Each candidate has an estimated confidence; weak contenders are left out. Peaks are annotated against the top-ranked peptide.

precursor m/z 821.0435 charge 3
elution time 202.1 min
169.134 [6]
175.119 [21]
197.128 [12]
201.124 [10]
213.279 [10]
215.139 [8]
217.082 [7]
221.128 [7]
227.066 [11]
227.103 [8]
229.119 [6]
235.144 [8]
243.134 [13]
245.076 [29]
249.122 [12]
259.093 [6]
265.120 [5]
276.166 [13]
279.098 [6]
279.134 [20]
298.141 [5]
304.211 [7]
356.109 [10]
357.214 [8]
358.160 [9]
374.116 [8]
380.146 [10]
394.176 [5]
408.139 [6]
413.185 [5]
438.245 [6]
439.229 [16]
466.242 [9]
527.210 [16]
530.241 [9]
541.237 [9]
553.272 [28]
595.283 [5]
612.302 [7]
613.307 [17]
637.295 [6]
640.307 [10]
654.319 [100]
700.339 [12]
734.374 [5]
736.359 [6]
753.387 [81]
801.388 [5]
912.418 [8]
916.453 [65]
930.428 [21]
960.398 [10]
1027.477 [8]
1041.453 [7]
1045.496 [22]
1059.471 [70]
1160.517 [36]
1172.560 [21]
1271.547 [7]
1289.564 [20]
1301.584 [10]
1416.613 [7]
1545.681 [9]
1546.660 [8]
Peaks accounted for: 175.12 -> y1 +R, 276.17 -> y2 +T, 439.23 -> y3 +Y, 553.27 -> y4 +N, 654.32 -> y5 +T, 753.39 -> y6 +V, 916.45 -> y7 +Y, 1045.50 -> y8 +E, 1160.52 -> y9 +D, 1289.56 -> y10 +E, 201.12 -> b2 +VT, 466.24 -> b4 +QH, 613.31 -> b5 +F, 700.34 -> b6 +S, 801.39 -> b7 +T, 930.43 -> b8 +E, 1059.47 -> b9 +E, 530.24 -> b9 2+, 1172.56 -> b10 +I, 1416.61 -> b12 +ED, 1545.68 -> b13 +E, 637.30 -> y5-NH3, 736.36 -> y6-NH3, 1027.48 -> y8-H2O, 1271.55 -> y10-H2O, 912.42 -> b8-H2O, 1041.45 -> b9-H2O, 438.25 -> a4, 215.14 -> EI-CO internal, 217.08 -> ED-CO internal, 227.07 -> ED-H2O internal, 243.13 -> EI internal, 245.08 -> ED internal, 259.09 -> EE internal, 265.12 -> YT internal, 356.11 -> EDE-H2O internal, 358.16 -> IED internal, 374.12 -> EDE internal, 408.14 -> DEY internal
What it could be: {"VTQHFSTEEIEDEYVTNYTR": "secure"}
Modifications: none
Mass error: +0.2 ppm
Intensity explained: 78%
Cleavages seen: 17 of 19
Organism: Callithrix jacchus
Stretches of unproven order: V1-T2, Q3-H4

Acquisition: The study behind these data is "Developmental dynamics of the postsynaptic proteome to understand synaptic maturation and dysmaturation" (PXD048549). The study covers Callithrix jacchus and Mus musculus. The study tracks how the protein composition of the postsynaptic density changes during brain development in mice (2 to 12 weeks) and common marmosets (0 to 24 months) using label-free proteomics of purified postsynaptic density fractions. This dataset holds a single marmoset brain run, so it supports no within-dataset comparison. Experimental condition: health: normal; time: adult; extract: postsynaptic density fraction. Proteins were digested with trypsin. Acquisition details: instrument Q Exactive HF-X, fragmentation HCD.